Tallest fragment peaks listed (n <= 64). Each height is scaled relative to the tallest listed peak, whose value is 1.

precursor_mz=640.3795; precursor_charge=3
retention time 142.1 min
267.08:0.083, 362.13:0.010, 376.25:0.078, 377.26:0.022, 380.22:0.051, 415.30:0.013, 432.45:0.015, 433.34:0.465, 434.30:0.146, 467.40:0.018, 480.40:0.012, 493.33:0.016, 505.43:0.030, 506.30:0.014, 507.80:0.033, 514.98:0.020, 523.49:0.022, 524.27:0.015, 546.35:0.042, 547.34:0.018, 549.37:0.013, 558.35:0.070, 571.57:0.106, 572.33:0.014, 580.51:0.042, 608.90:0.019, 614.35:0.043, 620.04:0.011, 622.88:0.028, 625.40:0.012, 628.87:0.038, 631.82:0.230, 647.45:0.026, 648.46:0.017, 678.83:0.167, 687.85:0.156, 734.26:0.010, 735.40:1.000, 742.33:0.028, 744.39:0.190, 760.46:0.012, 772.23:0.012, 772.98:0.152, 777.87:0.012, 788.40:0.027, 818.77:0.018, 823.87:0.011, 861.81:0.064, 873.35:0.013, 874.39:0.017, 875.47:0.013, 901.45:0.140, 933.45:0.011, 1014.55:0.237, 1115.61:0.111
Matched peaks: y1 = 376.25; y2 = 433.34; y3 = 546.35; y4 = 647.45; b5 = 744.39; b9^2+ = 580.51; b11^2+ = 687.85; b4-NH3 = 614.35; b9-H2O^2+ = 571.57; b12-H2O^2+ = 735.40; b11-H2O^2+ or b11-NH3^2+ = 678.83; y1 isotope = 377.26; y2 isotope = 434.30; y3 isotope = 547.34
Peptide: [TMT6plex]-ETGNINTSLLTLGK[TMT6plex]
Estimated probability: 0.99
Modified residues: a TMT 6/10/11-plex tag on the N-terminus and a TMT 6/10/11-plex tag on K14; Chemical formula: C78[13C]8H149N19[15N]2O27; Theoretical neutral mass: 1918.1141 Da; Error: +1.3 ppm; Matched intensity: 60%; Bond coverage: 6 of 13; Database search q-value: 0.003; Protein: Kinesin-like protein KIF20B (KIF20B, Q96Q89); Protein positions: 399-412; Order taken from the database: E1-I5, N6-L9

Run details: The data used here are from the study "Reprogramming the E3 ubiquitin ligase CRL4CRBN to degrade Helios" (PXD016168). Biological source: Homo sapiens. enzyme=trypsin. For these measurements the instrument was Orbitrap Fusion Lumos and fragmentation was done by CID. Low-resolution MS/MS; allow 0.5 m/z on fragment masses.